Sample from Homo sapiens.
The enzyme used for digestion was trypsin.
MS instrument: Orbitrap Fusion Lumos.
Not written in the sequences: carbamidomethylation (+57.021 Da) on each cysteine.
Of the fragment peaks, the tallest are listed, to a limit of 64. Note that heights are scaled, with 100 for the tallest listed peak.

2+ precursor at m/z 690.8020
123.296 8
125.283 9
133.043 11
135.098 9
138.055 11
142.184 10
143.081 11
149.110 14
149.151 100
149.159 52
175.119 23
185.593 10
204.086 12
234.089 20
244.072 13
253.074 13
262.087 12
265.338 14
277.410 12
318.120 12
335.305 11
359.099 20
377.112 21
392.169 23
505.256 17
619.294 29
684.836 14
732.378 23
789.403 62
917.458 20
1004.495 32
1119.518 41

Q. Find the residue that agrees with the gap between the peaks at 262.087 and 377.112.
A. Peak-to-peak difference 115.025; matches aspartate (D), residue mass 115.027.

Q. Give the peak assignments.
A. y1+ +R at 175.119 | y3+ +GC at 392.169 | y4+ +L at 505.256 | y5+ +N at 619.294 | y6+ +L at 732.378 | y7+ +G at 789.403 | y8+ +Q at 917.458 | y9+ +S at 1004.495 | y10+ +D at 1119.518 | b2+ +CT at 262.087 | b3+ +D at 377.112 | y2-NH3+ at 318.120 | b2-H2O+ at 244.072 | b3-H2O+ at 359.099 | a1+ at 133.043 | a2+ at 234.089

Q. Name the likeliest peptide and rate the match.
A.
- CTDSQGLNLGCR	confident

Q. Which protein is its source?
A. Ragulator complex protein LAMTOR5 (LAMTOR5, O43504), residues 23 to 34.